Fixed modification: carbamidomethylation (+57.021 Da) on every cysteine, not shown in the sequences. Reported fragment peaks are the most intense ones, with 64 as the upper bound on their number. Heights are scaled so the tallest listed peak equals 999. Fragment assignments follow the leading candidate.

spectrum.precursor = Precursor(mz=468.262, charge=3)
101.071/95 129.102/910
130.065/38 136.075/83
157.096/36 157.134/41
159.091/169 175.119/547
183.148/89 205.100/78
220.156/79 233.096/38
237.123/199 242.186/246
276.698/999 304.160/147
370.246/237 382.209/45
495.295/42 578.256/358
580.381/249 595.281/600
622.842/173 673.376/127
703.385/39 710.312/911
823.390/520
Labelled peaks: {"immonium Q": 101.071, "immonium Y": 136.075, "y1": 175.119, "b2": 242.186, "y2": 304.160, "b3": 370.246, "y4-NH3": 578.256, "b5": 580.381, "y4": 595.281, "y5": 710.312, "y6": 823.390}
Best hit: LKQPILDQYER (99%)
Elemental formula: C63H103N17O19 | Calculated mass: 1401.7616 Da | Intensity explained: 56% | Backbone bonds with an ion: 7 of 10 | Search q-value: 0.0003 | Protein: Methylcrotonyl-CoA carboxylase biotin-containing subunit beta (mccB, Q88FM4) | Protein positions: 477-487 | Species: Pseudomonas putida | Neutral mass: 1401.764 Da

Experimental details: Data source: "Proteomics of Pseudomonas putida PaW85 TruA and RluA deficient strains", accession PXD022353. Organism of origin: Pseudomonas putida KT2440. Sample conditions: strain: PaW85 (KT2440 isogenic); material: whole cells; genotype: truA deletion; medium: M9 glucose + casamino acids; time: mid-log phase. Enzymatic digestion was performed using trypsin. Instrument for these spectra: LTQ Orbitrap XL.